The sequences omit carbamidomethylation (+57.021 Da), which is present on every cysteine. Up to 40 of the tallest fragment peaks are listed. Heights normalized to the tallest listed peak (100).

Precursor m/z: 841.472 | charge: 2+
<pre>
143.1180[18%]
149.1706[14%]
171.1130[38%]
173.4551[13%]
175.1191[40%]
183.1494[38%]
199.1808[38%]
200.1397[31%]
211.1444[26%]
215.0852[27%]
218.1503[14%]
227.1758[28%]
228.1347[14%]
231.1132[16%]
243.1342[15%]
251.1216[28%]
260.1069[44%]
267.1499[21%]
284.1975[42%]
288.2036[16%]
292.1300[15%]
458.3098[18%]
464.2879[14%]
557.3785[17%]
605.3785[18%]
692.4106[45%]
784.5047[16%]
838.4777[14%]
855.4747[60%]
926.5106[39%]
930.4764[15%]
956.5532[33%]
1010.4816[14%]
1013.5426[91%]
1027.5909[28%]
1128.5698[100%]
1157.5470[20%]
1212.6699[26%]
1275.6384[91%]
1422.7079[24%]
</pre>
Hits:
#1 LLDQGQAGDNIGVLLR - high, 90%
Modified residues: none; Source protein: Elongation factor Tu (tuf, Q8R603); Residues: 265-280; Protein's organism: Fusobacterium nucleatum; Residues whose order the peaks leave open: D3-Q4, G5-Q6, G8-D9, N10-I11, G12-L14
Marked peaks: {"y1": 175.1191, "a2": 199.1808, "y9": 956.5532, "y10": 1027.5909, "b2": 227.1758, "y12": 1212.6699, "y5": 557.3785, "y2": 288.2036, "y7": 784.5047}
Another precursor seems to contribute: GAMFFDSAYSFGIIR, charge 2, m/z 841.41; its peaks: b3 260.1069, y4 458.3098, y5 605.3785, y6 692.4106, y7 855.4747, y8 926.5106, y9 1013.5426, y10 1128.5698, y11 1275.6384, y12 1422.7079

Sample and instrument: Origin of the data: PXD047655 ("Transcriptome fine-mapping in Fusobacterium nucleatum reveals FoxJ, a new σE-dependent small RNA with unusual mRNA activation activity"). organism=Fusobacterium nucleatum subsp. nucleatum ATCC 23726. Enzymatic digestion was performed using trypsin. Tandem mass spectra were obtained on Orbitrap Fusion by means of HCD fragmentation.